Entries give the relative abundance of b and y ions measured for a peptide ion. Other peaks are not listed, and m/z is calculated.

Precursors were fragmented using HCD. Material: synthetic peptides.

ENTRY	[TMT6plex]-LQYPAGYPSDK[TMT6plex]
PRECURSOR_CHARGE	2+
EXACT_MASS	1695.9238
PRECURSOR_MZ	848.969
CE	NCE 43
#;m/e;relative abundance;annotation
1;343.254;77;b1
2;376.276;59;y1
3;471.313;100;b2
4;491.303;10;y2
5;578.335;6;y3
6;634.376;26;b3
7;675.387;52;y4
8;731.429;3;b4
9;802.466;6;b5
10;838.451;4;y5
11;859.488;7;b6
12;895.472;5;y6
13;966.509;3;y7
14;1022.551;2;b7
15;1063.562;7;y8
END

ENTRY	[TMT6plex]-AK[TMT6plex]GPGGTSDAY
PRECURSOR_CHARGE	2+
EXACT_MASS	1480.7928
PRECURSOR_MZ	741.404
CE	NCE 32
#;m/e;relative abundance;annotation
1;182.081;1;y1
2;253.118;1;y2
3;301.207;3;b1
4;435.284;3;b5^2+
5;463.795;3;b6^2+
6;514.319;6;b7^2+
7;557.835;6;b8^2+
8;615.348;100;b9^2+
9;650.867;28;b10^2+
10;658.465;5;b2
11;715.487;3;b3
12;767.321;2;y8
13;824.342;3;y9
14;869.561;1;b5
15;926.582;1;b6
16;1027.630;2;b7
17;1181.600;4;y10
18;1229.689;2;b9
END

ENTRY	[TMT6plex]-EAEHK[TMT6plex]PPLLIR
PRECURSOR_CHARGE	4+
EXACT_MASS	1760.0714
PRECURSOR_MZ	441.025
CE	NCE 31
#;m/e;relative abundance;annotation
1;175.119;13;y1
2;288.203;3;y2
3;306.216;23;y5^2+
4;348.679;51;b4^2+
5;351.875;35;b5^3+
6;354.742;69;y6^2+
7;359.213;6;b1
8;384.226;10;b6^3+
9;401.287;10;y3
10;430.250;12;b2
11;454.271;3;b8^3+
12;491.966;1;b9^3+
13;527.308;100;b5^2+
14;533.371;21;y7^2+
15;559.292;81;b3
16;575.835;1;b6^2+
17;601.900;2;y8^2+
18;611.424;71;y5
19;680.903;1;b8^2+
20;696.351;7;b4
21;708.477;74;y6
END

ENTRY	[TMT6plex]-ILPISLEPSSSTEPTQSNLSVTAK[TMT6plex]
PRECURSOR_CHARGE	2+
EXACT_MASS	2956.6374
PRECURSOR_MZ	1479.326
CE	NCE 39
#;m/e;relative abundance;annotation
1;343.254;87;b1
2;376.276;28;y1
3;447.313;15;y2
4;456.338;100;b2
5;548.361;34;y3
6;553.391;12;b3
7;647.429;9;y4
8;666.475;21;b4
9;734.461;24;y5
10;753.507;26;b5
11;847.545;13;y6
12;866.591;12;b6
13;961.588;8;y7
14;995.634;47;b7
15;1048.620;10;y8
16;1374.779;29;y11
17;1583.873;6;b13
END

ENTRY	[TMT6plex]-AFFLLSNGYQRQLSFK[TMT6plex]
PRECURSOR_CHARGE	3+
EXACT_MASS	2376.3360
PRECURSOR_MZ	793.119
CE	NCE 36
#;m/e;relative abundance;annotation
1;301.207;46;b1
2;376.276;100;y1
3;448.276;29;b2
4;523.344;17;y2
5;595.344;38;b3
6;610.376;33;y3
7;649.875;4;y8^2+
8;678.385;4;y9^2+
9;708.428;50;b4
10;723.460;21;y4
11;763.919;12;b11^2+
12;778.923;21;y11^2+
13;821.512;25;b5
14;827.949;8;b12^2+
15;835.465;29;y12^2+
16;851.519;21;y5
17;884.491;8;b13^2+
18;892.007;21;y13^2+
19;908.544;12;b6
20;928.007;8;b14^2+
21;965.541;29;y14^2+
22;1001.541;12;b15^2+
23;1022.587;8;b7
24;1039.075;38;y15^2+
25;1079.609;21;b8
26;1242.672;17;b9
27;1355.763;12;y9
28;1370.731;8;b10
END

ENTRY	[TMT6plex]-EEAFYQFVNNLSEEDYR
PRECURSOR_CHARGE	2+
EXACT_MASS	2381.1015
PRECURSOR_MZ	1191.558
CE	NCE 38
#;m/e;relative abundance;annotation
1;175.119;18;y1
2;338.182;100;y2
3;359.213;24;b1
4;453.209;6;y3
5;488.255;43;b2
6;559.292;40;b3
7;582.252;6;y4
8;706.361;41;b4
9;711.294;2;y5
10;798.326;6;y6
11;869.424;22;b5
12;911.411;4;y7
13;997.483;28;b6
14;1025.453;4;y8
15;1139.496;7;y9
16;1144.551;12;b7
17;1238.565;6;y10
18;1243.620;5;b8
19;1357.663;2;b9
20;1385.633;7;y11
21;1471.706;2;b10
22;1513.692;4;y12
23;1676.755;5;y13
24;1823.823;2;y14
25;1894.861;2;y15
END

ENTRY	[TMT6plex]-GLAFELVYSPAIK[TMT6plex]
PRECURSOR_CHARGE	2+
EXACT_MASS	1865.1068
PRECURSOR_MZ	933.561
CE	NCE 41
#;m/e;relative abundance;annotation
1;287.192;49;b1
2;376.276;75;y1
3;400.276;67;b2
4;471.313;72;b3
5;489.360;30;y2
6;560.397;7;y3
7;618.381;39;b4
8;657.450;56;y4
9;744.482;21;y5
10;747.424;100;b5
11;860.508;57;b6
12;907.545;11;y6
13;959.576;28;b7
14;1006.613;4;y7
15;1119.698;3;y8
16;1122.640;8;b8
17;1209.672;5;b9
18;1248.740;1;y9
END

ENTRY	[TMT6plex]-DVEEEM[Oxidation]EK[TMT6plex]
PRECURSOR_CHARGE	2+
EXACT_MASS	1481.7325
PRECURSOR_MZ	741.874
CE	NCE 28
#;m/e;relative abundance;annotation
1;345.197;100;b1
2;376.276;94;y1
3;444.266;56;b2
4;505.318;30;y2
5;573.308;93;b3
6;652.354;37;y3
7;702.351;74;b4
8;781.396;33;y4
9;831.393;53;b5
10;910.439;40;y5
11;978.429;12;b6
12;1039.482;28;y6
13;1107.471;36;b7
14;1138.550;35;y7
END

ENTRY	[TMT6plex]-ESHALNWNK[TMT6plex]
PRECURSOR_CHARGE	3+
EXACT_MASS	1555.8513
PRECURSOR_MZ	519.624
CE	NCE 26
#;m/e;relative abundance;annotation
1;292.156;50;b3^2+
2;327.674;87;b4^2+
3;338.703;6;y3^2+
4;359.213;3;b1
5;376.276;29;y1
6;384.216;39;b5^2+
7;395.724;6;y4^2+
8;441.238;100;b6^2+
9;446.245;4;b2
10;452.266;3;y5^2+
11;487.785;1;y6^2+
12;490.319;86;y2
13;534.277;21;b7^2+
14;583.304;28;b3
15;591.299;7;b8^2+
16;654.341;32;b4
17;676.398;70;y3
18;767.425;21;b5
19;790.441;80;y4
20;881.468;16;b6
21;903.525;15;y5
22;974.562;1;y6
END

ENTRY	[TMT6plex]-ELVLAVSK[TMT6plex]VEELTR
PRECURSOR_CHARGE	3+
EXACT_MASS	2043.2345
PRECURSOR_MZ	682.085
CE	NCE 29
#;m/e;relative abundance;annotation
1;175.119;45;y1
2;359.213;14;b1
3;389.251;22;y3
4;472.297;12;b2
5;518.293;17;y4
6;571.365;41;b3
7;645.385;17;y9^2+
8;649.926;37;b8^2+
9;699.460;44;b9^2+
10;737.446;48;y11^2+
11;755.486;19;b5
12;763.982;100;b10^2+
13;786.980;24;y12^2+
14;828.503;93;b11^2+
15;843.522;17;y13^2+
16;854.555;13;b6
17;885.045;37;b12^2+
18;935.569;95;b13^2+
19;1190.694;15;y8
END

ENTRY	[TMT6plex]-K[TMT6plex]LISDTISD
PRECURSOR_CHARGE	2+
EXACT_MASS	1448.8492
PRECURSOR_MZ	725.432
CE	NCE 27
#;m/e;relative abundance;annotation
1;221.077;6;y2
2;334.161;2;y3
3;450.818;4;b4^2+
4;508.331;53;b5^2+
5;558.855;44;b6^2+
6;587.428;2;b1
7;615.397;100;b7^2+
8;658.913;44;b8^2+
9;700.512;2;b2
10;813.596;3;b3
11;1116.703;3;b6
12;1229.787;2;b7
END

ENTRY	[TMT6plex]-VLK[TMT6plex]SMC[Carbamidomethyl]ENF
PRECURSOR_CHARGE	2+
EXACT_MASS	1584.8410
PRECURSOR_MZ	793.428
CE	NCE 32
#;m/e;relative abundance;annotation
1;166.086;3;y1
2;280.129;8;y2
3;329.239;53;b1
4;442.323;22;b2
5;443.810;19;b4^2+
6;509.330;25;b5^2+
7;569.202;4;y4
8;589.346;32;b6^2+
9;653.867;90;b7^2+
10;710.888;100;b8^2+
11;799.581;12;b3
12;886.613;5;b4
13;1017.653;6;b5
14;1144.533;9;y7
15;1177.684;3;b6
16;1306.726;3;b7
END

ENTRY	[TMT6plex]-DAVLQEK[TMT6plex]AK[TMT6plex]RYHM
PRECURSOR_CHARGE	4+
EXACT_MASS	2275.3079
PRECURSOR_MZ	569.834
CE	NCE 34
#;m/e;relative abundance;annotation
1;150.058;16;y1
2;287.117;41;y2
3;345.197;100;b1
4;416.234;62;b2
5;450.181;16;y3
6;464.616;53;y7^3+
7;550.317;12;y9^3+
8;557.685;31;b9^3+
9;588.011;12;y10^3+
10;606.282;9;y4
11;609.719;6;b10^3+
12;621.034;9;y11^3+
13;621.877;12;b7^2+
14;628.387;34;b4
15;644.713;56;y12^3+
16;657.395;44;b8^2+
17;664.073;56;b11^3+
18;696.421;12;y7^2+
19;756.445;16;b5
20;760.942;9;y8^2+
21;824.971;16;y9^2+
22;881.514;12;y10^2+
23;885.488;19;b6
END

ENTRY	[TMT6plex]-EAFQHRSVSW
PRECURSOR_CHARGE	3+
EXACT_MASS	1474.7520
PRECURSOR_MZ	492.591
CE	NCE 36
#;m/e;relative abundance;annotation
1;205.097;54;y1
2;292.129;21;y2
3;359.213;33;b1
4;421.722;7;b5^2+
5;430.250;100;b2
6;499.772;36;b6^2+
7;543.288;44;b7^2+
8;577.318;50;b3
9;592.822;18;b8^2+
10;634.331;17;y5
11;636.338;26;b9^2+
12;705.377;37;b4
13;771.390;34;y6
14;842.436;8;b5
15;899.448;7;y7
END